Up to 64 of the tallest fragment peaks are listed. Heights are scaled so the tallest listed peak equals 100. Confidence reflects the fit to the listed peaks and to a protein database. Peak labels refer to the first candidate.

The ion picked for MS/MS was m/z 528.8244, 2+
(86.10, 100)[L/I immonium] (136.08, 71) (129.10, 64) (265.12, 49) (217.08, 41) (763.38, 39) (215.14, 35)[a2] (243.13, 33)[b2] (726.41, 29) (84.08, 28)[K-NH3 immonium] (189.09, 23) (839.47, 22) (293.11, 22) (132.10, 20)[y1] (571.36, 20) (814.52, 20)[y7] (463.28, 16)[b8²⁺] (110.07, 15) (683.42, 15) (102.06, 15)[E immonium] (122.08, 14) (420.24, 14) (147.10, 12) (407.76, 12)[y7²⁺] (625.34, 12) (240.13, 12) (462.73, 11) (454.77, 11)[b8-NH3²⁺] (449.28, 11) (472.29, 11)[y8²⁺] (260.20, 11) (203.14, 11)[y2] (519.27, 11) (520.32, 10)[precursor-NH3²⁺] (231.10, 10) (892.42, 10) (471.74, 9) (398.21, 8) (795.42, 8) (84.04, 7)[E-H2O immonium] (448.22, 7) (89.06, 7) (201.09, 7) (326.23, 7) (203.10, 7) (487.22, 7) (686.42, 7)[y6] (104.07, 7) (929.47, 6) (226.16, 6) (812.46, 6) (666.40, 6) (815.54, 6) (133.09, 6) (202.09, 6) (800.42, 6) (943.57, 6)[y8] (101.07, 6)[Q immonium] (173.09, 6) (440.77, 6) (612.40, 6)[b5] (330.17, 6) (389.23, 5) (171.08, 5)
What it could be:
1) LEKKLNQAL 99%
Elemental formula: C47H85N13O14; Precursor error: +0.3 ppm; Bond coverage: 6 of 8; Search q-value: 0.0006; Protein match: Ferritin light chain (FTL, P02792); Measured neutral mass: 1055.634 Da
Further peaks fit a co-eluting peptide: KENDPSVRL/2 at m/z 529.29, with b4 487.22, y5 571.36, y7 800.42, y8 929.47

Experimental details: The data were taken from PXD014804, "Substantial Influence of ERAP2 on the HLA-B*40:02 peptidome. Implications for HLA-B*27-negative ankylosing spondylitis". The material is from Homo sapiens. Sample details: strain: HMy2.C1R transfected with HLA-B*40:02; material: B lymphoblastoid cells; extract: HLA class I-bound peptides (W6/32 immunoaffinity, acid elution). No protease was added before measurement. Peptides were fragmented with HCD and the spectra were recorded on Q Exactive.